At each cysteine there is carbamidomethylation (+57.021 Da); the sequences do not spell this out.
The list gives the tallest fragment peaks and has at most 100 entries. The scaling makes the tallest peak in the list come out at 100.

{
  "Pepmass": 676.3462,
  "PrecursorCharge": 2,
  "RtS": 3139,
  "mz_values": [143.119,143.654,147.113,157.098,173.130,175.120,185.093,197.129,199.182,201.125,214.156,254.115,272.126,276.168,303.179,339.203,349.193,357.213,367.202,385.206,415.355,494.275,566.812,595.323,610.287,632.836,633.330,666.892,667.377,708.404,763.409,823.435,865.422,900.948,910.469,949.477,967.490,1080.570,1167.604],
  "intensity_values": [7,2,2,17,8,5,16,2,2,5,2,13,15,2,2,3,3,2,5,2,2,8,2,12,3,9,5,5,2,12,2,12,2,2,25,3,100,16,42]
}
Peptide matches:
1. SPSLGSDLTFATR (confidence 99%)
PTMs: none | Formula: C58H94N16O21 | Calculated mass: 1350.6779 Da | Precursor mass error: -0.1 ppm | Bonds covered: 11 of 12 | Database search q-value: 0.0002 | Taxon: Homo sapiens | Measured neutral mass: 1350.678 Da
Explained peaks: 175.120 is y1; 276.168 is y2; 494.275 is y4; 595.323 is y5; 708.404 is y6; 823.435 is y7; 910.469 is y8; 967.490 is y9; 1080.570 is y10; 1167.604 is y11; 632.836 is y12(2+); 185.093 is b2; 272.126 is b3; 385.206 is b4; 949.477 is y9-H2O; 254.115 is b3-H2O; 367.202 is b4-H2O; 157.098 is a2; 357.213 is a4; 173.130 is internal SL-CO; 201.125 is internal SL

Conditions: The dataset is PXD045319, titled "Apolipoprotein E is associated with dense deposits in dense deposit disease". Species of origin: Homo sapiens. Experimental condition: material: laser-microdissected glomeruli (FFPE kidney biopsy); clinical group: C3 glomerulonephritis. Peptides were generated by digestion with trypsin.